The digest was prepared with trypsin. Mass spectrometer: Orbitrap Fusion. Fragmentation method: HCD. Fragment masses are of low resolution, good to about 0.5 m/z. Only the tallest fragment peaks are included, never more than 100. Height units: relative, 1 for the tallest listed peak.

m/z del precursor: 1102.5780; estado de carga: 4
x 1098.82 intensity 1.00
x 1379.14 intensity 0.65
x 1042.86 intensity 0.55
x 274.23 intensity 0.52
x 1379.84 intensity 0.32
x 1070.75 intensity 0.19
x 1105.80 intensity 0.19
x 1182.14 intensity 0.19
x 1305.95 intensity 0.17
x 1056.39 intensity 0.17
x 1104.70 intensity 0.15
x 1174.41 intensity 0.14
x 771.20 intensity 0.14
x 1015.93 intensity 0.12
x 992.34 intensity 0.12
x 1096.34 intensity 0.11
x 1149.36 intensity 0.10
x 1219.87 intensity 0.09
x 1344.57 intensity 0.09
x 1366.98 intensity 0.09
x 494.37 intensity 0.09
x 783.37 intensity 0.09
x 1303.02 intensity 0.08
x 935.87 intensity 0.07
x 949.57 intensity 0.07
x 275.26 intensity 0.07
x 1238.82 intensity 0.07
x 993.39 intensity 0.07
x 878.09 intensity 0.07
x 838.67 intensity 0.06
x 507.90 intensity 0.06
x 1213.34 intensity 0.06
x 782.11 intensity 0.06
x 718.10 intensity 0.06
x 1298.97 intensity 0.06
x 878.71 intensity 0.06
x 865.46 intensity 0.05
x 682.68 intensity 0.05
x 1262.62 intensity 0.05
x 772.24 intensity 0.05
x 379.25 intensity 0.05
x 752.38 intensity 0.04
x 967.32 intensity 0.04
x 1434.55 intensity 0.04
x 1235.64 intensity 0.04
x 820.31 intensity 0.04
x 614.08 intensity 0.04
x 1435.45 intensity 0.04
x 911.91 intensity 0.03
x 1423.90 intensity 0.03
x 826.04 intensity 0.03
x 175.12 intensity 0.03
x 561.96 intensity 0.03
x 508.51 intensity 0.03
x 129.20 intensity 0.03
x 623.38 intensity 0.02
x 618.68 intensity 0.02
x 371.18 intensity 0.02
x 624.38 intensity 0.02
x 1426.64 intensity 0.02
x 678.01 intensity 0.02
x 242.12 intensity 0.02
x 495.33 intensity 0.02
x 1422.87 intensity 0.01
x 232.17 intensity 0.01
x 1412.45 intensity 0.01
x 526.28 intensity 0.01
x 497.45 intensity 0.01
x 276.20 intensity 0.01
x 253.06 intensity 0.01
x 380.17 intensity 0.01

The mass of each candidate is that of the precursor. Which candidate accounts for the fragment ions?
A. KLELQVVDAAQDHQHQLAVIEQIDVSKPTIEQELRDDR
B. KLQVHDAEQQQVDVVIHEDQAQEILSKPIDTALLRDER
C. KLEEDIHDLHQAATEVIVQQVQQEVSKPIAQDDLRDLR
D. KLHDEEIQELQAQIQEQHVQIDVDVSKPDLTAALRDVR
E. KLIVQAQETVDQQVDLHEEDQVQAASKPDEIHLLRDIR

Candidate D.

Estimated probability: 0.99
Labelled peaks:
1379.14	b36+++
274.23	y2
1105.80	y20++
1056.39	y19++
1104.70	b9-H2O
1174.41	y21++
771.20	y14++
1015.93	y27+++
992.34	y18++ or y26+++
1149.36	b19++
1366.98	y24++
494.37	b4
783.37	y21+++ or y7-NH3
1303.02	y23++
878.09	y16++
838.67	b14++
507.90	y9++
782.11	b13++
718.10	b12++
865.46	b7
1262.62	y33+++
379.25	b3
752.38	b6
1235.64	b10
614.08	y11++
826.04	y22+++
175.12	y1
561.96	b9++
623.38	b5
495.33	b4 isotope
380.17	b3 isotope